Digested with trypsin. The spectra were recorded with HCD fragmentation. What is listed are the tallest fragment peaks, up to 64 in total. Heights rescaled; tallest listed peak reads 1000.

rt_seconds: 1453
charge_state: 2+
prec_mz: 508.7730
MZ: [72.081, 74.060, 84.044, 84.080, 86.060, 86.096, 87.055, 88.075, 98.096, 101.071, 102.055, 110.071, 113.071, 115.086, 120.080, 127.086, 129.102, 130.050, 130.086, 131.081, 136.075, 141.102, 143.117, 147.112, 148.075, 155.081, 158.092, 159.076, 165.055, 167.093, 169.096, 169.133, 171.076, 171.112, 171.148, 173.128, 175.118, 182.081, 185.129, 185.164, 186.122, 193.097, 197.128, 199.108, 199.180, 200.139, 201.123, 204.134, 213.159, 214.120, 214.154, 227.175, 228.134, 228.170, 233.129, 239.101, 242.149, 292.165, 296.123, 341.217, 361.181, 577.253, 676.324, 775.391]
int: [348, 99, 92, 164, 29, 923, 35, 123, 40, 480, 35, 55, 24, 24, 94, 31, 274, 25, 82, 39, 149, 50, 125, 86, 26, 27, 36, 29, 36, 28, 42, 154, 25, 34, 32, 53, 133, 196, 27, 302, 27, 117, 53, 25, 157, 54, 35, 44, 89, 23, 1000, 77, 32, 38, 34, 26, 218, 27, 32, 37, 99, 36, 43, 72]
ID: [+57.0215]-AIVVTDGER
Estimated probability: 0.55
Precursor neutral mass: 1015.531 Da
Assigned peaks:
imm(V)	72.081
imm(T)	74.060
imm(E-H2O)	84.044
imm(L/I)	86.096
a1	101.071
imm(E)	102.055
y1-NH3	158.092
int VT-CO	173.128
y1	175.118
int IV-CO	185.164
int VT	201.123
int IV	213.159
a2	214.154
b2	242.149
b3	341.217
y3	361.181
y5	577.253
y6	676.324
y7	775.391